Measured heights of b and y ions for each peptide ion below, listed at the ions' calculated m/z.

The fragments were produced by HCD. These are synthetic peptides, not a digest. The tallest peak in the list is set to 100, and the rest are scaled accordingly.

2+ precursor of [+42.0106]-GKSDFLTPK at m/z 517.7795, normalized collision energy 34
807.425, 13% y7
791.393, 3% b7
720.393, 16% y6
690.346, 5% b6
605.366, 8% y5
577.262, 8% b5
468.263, 3% y8++
458.297, 1% y4
430.193, 12% b4
345.213, 16% y3
315.166, 4% b3
244.166, 100% y2
228.134, 5% b2
147.113, 21% y1

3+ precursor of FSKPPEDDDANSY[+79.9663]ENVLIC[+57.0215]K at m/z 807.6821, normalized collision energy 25
1319.570, 13% y10
1216.512, 26% b11
1205.527, 30% y9
1118.495, 44% y8
1102.469, 42% b10
1093.969, 19% y18++
1029.922, 57% y17++
944.867, 29% b16++
875.466, 41% y7
801.378, 18% b7
746.423, 34% y6
695.807, 14% y11++
660.289, 40% y10++
652.276, 27% b12++
632.380, 26% y5
608.759, 15% b11++
603.267, 45% y9++
533.312, 74% y4
420.228, 56% y3
363.203, 22% b3
307.143, 100% y2
147.113, 15% y1

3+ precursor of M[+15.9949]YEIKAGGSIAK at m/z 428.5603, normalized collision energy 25
1066.524, 1% b10
953.440, 4% b9
844.525, 4% y9
731.441, 13% y8
603.346, 84% y7
568.819, 81% y11++
553.233, 6% b4
533.766, 1% b10++
532.309, 70% y6
487.287, 71% y10++
477.223, 3% b9++
475.287, 19% y5
440.149, 27% b3
422.766, 100% y9++
418.266, 8% y4
405.197, 1% b7++
376.686, 3% b6++
366.224, 52% y8++
341.167, 1% b5++
331.234, 7% y3
311.106, 25% b2
302.177, 17% y7++
266.658, 2% y6++
238.147, 2% y5++
218.150, 20% y2
209.637, 2% y4++
166.121, 1% y3++
147.113, 33% y1